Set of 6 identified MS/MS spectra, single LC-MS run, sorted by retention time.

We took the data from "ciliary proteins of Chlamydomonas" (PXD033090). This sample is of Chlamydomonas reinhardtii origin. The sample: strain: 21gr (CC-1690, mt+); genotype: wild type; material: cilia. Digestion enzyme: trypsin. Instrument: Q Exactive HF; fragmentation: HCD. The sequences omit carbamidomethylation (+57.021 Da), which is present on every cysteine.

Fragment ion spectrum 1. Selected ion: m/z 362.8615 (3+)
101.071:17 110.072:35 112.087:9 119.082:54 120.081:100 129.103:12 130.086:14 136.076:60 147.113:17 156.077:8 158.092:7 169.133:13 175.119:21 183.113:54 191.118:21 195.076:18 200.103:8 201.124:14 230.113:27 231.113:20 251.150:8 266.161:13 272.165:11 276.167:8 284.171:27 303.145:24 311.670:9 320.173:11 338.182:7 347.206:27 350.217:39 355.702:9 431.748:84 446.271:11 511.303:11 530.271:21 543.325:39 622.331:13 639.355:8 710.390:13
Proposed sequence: TQFAQNLHK
Chance of being right: 99%
Monoisotopic mass: 1085.5618 Da
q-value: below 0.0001
From protein: Dynein gamma chain, flagellar outer arm (ODA2, Q39575)
Residues: 1056-1064
Annotated peaks: 101.071 immonium Q; 110.072 immonium H; 120.081 immonium F; 129.103 y1-H2O; 130.086 y1-NH3; 147.113 y1; 230.113 b2; 266.161 y2-H2O; 284.171 y2; 311.670 y5-NH3++; 355.702 y6++; 511.303 y4; 622.331 y5-NH3; 639.355 y5; 710.390 y6

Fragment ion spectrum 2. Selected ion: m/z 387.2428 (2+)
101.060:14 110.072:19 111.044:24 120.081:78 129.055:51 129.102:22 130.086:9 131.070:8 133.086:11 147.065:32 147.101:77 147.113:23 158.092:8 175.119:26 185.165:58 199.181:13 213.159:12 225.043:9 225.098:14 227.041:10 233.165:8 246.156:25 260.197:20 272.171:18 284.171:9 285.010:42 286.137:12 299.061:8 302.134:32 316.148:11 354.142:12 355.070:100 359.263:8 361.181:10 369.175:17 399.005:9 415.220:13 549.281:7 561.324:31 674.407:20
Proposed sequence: VLSDVIK
Chance of being right: 95%
Monoisotopic mass: 772.4695 Da
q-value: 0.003
From protein: Protein kinase domain-containing protein (CHLRE_08g384900v5, A0A2K3DIA9)
Residues: 267-273
Annotated peaks: 129.102 y1-H2O; 130.086 y1-NH3; 147.113 y1; 185.165 a2; 213.159 b2; 260.197 y2; 302.134 int SDV; 316.148 int LSD; 359.263 y3; 415.220 b4; 561.324 y5; 674.407 y6

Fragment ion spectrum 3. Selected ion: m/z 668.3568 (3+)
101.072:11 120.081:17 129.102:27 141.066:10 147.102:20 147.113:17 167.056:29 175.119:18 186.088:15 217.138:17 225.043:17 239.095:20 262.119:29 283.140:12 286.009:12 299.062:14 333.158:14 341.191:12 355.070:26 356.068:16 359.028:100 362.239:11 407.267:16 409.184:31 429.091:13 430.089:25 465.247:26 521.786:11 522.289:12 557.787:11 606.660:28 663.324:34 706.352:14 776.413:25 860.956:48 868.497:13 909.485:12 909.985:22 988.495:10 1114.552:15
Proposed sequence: GGAPPSRPPPAEILGEDSKK
Chance of being right: 90%
Monoisotopic mass: 2002.0484 Da
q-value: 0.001
From protein: Intraflagellar transport protein 43 (IFT43, A8HYP5)
Residues: 100-119
Annotated peaks: 129.102 y1-H2O; 147.113 y1; 186.088 b3; 283.140 b4; 341.191 int PSR; 362.239 y3; 557.787 b12++; 606.660 y17+++; 663.324 y6; 776.413 y7; 860.956 y16++; 909.485 y17++; 909.985 y17++ 13C; 1114.552 b12

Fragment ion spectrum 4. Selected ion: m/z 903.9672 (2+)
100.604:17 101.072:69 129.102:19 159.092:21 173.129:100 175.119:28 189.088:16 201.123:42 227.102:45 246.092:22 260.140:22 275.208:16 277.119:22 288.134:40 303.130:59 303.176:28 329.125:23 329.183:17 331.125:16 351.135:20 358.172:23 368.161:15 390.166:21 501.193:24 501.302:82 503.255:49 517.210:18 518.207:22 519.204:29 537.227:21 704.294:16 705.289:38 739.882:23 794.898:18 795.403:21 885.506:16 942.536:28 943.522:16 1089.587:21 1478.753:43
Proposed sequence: SIQPEYFGPSTVPEKK
Chance of being right: 90%
Monoisotopic mass: 1805.9200 Da
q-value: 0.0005
From protein: Uncharacterized protein (CHLRE_02g145850v5, A8J0X0)
Residues: 41-56
Annotated peaks: 101.072 immonium Q; 129.102 y1-H2O; 173.129 a2; 201.123 b2; 275.208 y2; 329.183 b3; 368.161 int YFG; 390.166 int PEY; 501.302 y4; 739.882 y13++; 794.898 y14-H2O++; 795.403 y14-NH3++; 885.506 y8; 942.536 y9; 1089.587 y10; 1478.753 y13

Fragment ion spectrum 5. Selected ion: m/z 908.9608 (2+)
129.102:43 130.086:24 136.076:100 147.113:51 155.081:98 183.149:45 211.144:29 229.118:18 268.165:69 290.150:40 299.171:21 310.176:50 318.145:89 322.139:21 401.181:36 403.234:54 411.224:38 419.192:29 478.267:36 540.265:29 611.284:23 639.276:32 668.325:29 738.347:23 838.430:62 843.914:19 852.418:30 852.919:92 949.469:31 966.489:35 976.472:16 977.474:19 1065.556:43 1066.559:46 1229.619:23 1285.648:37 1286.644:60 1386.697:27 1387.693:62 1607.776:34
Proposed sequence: IPGYTGYVQGLQETYK
Chance of being right: 99%
Monoisotopic mass: 1815.9043 Da
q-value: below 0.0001
From protein: EF-hand domain-containing protein (CHLRE_10g466650v5, A8I1S7)
Residues: 17-32
Annotated peaks: 129.102 y1-H2O; 130.086 y1-NH3; 136.076 immonium Y; 147.113 y1; 155.081 int PG; 183.149 a2; 211.144 b2; 268.165 b3; 299.171 int QGL; 310.176 y2; 318.145 int PGY; 322.139 int GYT; 411.224 y3; 419.192 int PGYT; 540.265 y4; 639.276 int PGYTGY; 668.325 y5; 838.430 y7; 852.418 y15++; 949.469 y8-NH3; 966.489 y8; 1065.556 y9; 1066.559 y9 13C; 1285.648 y11; 1386.697 y12

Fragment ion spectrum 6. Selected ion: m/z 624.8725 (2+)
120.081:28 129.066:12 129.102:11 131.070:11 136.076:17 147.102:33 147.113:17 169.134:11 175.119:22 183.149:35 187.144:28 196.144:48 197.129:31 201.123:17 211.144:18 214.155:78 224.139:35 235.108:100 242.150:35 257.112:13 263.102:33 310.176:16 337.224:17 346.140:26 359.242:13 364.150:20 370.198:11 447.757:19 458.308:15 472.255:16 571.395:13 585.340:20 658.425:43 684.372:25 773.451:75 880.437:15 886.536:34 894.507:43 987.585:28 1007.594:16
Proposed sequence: QILPIFNLYK
Chance of being right: 99%
Monoisotopic mass: 1247.7278 Da
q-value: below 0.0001
From protein: Parkin-co-regulated gene product (PACRG, B1B601)
Residues: 241-250
Annotated peaks: 120.081 immonium F; 129.102 y1-H2O; 136.076 immonium Y; 147.113 y1; 214.155 a2; 224.139 b2-H2O; 242.150 b2; 310.176 y2; 337.224 b3-H2O; 447.757 y7++; 472.255 int PIFN; 585.340 int PIFNL; 684.372 y5; 894.507 y7; 1007.594 y8